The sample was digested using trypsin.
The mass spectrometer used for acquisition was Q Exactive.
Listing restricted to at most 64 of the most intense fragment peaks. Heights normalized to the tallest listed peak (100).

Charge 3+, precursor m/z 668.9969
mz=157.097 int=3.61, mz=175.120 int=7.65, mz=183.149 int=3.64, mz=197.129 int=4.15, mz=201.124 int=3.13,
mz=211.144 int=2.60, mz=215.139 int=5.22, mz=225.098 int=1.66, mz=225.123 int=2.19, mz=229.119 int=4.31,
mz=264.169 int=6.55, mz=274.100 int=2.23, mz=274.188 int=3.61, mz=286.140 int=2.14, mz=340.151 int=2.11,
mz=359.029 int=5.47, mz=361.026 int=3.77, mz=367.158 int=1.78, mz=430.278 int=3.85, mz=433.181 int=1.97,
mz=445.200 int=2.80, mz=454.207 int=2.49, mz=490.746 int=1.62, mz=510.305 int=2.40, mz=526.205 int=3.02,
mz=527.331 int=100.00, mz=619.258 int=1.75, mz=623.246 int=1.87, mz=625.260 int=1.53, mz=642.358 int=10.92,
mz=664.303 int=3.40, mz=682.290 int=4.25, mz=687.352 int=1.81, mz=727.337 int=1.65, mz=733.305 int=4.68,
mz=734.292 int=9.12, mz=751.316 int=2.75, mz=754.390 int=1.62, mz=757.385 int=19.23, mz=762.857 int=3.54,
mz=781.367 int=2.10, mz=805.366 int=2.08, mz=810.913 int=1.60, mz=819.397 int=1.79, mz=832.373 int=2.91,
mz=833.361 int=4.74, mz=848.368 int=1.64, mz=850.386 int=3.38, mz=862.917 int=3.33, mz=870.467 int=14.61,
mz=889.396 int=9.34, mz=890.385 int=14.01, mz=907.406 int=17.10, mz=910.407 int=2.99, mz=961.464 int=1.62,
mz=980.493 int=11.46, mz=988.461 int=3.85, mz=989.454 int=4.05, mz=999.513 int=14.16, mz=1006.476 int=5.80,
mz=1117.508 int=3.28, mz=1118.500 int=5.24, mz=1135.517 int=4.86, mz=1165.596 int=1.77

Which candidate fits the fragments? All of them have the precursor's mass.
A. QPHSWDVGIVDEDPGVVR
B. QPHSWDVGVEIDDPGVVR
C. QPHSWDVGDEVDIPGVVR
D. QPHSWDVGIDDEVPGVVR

Candidate B: QPHSWDVGVEIDDPGVVR. Ion types: b and y; matched: 10 for A, 15 for B, 9 for C and 11 for D.

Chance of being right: 99%
Fragment matches: internal VG (157.097), y1 (175.120), internal VE-CO (201.124), internal HS (225.098), internal VE (229.119), y5^2+ (264.169), y2 (274.188), internal GVE (286.140), b6-H2O^2+ (367.158), y4 (430.278), b4-NH3 (433.181), b8-H2O^2+ (445.200), b8^2+ (454.207), y5-NH3 (510.305), internal HSWD (526.205), y5 (527.331), b5-NH3 (619.258), y6 (642.358), b6-H2O (733.305), b6-NH3 (734.292), b6 (751.316), y7 (757.385), b7-H2O (832.373), b7-NH3 (833.361), b7 (850.386), y8 (870.467), b8-H2O (889.396), b8-NH3 (890.385), b8 (907.406), b9-H2O (988.461), b9-NH3 (989.454), y9 (999.513), b9 (1006.476), b10-H2O (1117.508), b10-NH3 (1118.500), b10 (1135.517)